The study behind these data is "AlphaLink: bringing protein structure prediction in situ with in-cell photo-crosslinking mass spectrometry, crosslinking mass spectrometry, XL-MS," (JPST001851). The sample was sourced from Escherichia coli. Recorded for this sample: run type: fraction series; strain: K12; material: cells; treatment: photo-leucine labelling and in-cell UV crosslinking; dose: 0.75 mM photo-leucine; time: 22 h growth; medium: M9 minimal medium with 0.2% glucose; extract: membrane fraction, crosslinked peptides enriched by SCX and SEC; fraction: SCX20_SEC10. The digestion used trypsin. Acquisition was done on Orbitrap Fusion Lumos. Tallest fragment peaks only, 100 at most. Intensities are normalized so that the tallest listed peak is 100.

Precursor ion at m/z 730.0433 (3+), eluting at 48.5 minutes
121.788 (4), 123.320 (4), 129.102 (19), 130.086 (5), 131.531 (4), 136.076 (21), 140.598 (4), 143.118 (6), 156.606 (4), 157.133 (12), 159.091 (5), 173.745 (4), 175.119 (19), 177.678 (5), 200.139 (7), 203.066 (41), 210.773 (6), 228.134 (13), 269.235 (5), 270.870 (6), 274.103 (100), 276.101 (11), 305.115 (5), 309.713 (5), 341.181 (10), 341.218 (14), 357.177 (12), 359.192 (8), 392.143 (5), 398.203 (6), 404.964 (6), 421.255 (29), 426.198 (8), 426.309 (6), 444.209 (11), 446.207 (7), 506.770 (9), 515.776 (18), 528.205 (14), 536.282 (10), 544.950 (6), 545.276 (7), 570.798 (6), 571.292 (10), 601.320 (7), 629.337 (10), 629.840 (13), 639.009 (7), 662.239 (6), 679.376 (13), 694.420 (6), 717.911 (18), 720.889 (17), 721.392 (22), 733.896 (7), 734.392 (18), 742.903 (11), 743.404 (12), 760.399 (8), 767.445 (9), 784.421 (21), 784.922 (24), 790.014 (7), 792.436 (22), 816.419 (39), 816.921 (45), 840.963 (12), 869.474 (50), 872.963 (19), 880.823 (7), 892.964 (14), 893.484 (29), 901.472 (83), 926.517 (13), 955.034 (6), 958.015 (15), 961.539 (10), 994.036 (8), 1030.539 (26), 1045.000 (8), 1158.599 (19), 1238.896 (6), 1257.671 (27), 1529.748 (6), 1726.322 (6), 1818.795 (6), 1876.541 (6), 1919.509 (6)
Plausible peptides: {"SDALGLM(+15.99)QVVQHTAGKDVFR": "99%"}
Modified residues: oxidation on M7; Elemental formula: C94H154N28O30S; Theoretical neutral mass: 2187.1106 Da; Precursor error: -1.2 ppm; Share of listed intensity explained: 66%; Backbone bonds with an ion: 14 of 19; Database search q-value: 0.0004; Source protein: Membrane-bound lytic murein transglycosylase C (mltC, Q8XCS6); Precursor neutral mass: 2187.108 Da
Assigned peaks:
175.119 y(1)
200.139 QV-CO internal
203.066 b(2)
228.134 QV internal
274.103 b(3)
276.101 M(+15.99)Q internal
357.177 DALG internal
421.255 y(3)
426.198 b(5)-H2O
444.209 b(5)
446.207 GLM(+15.99)Q internal
506.770 y(9)-H2O++
515.776 y(9)++
536.282 y(4)
570.798 y(10)-H2O++
571.292 y(10)-NH3++
629.337 y(11)++
629.840 y(11)++ iso1
639.009 y(17)+++
721.392 y(6)
733.896 y(13)-H2O++
734.392 y(13)-NH3++
742.903 y(13)++
743.404 y(13)++ iso1
784.421 y(14)-CH4SO++
784.922 y(14)-CH4SO++ iso1
792.436 y(7)
816.419 y(14)++
816.921 y(14)++ iso1
840.963 y(15)-CH4SO++
869.474 y(16)-CH4SO++
872.963 y(15)++
892.964 y(16)-NH3++
893.484 y(8)
901.472 y(16)++
958.015 y(17)++
1257.671 y(11)